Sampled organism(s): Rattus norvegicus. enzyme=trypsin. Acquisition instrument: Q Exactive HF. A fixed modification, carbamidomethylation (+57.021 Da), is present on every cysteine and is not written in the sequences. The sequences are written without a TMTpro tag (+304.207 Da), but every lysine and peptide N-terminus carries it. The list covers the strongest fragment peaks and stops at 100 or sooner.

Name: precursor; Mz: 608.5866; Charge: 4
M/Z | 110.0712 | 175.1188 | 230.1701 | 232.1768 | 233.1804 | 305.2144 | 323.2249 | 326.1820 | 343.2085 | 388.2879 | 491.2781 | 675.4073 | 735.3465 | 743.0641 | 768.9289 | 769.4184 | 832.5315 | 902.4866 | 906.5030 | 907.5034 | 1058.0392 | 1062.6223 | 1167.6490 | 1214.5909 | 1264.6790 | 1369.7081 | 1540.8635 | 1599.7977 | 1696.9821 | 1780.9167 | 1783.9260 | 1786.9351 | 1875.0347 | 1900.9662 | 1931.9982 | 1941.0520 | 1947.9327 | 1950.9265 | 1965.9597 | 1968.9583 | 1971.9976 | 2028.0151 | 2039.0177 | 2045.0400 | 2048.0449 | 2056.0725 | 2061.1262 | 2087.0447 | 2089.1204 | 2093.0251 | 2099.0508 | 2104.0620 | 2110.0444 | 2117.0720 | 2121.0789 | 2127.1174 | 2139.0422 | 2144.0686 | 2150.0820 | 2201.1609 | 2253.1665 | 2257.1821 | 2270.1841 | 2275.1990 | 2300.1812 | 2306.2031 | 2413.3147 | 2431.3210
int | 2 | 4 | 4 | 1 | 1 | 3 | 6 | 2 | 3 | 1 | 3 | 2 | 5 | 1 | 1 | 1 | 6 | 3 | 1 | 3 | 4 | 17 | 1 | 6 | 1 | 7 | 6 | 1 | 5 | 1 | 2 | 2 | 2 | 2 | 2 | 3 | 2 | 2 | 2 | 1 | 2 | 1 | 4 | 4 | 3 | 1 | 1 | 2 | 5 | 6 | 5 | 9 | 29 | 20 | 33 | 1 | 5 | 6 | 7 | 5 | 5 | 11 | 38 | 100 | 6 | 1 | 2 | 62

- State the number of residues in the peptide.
  It has 14 residues.

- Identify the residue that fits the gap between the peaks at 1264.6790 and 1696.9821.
  A difference of 432.3031 is observed; it matches lysine (K) with a TMTpro tag, residue mass 432.3021.

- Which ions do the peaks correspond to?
  175.1188  y1 +R
343.2085  y3 +PA
832.5315  y5 +GK
1062.6223  y7 +TE
1264.6790  y9 +SD
1696.9821  y10 +K
906.5030  y11^2 +D
1941.0520  y12 +E
2056.0725  y13 +D
491.2781  b2 +AD
735.3465  b4 +ED
1167.6490  b5 +K
1369.7081  b7 +SD
1599.7977  b9 +TE
2089.1204  b11 +GK
326.1820  y3-NH3
2061.1262  a11
2431.3210  precursor
305.2144  cleaved tag

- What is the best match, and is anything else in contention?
  ADEDKSDTEGKPAR (confident)

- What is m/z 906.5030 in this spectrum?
  m/z: 906.5030 | Ion: y11^2 | Description: the last 11 residues (DKSDTEGKPAR), charge 2+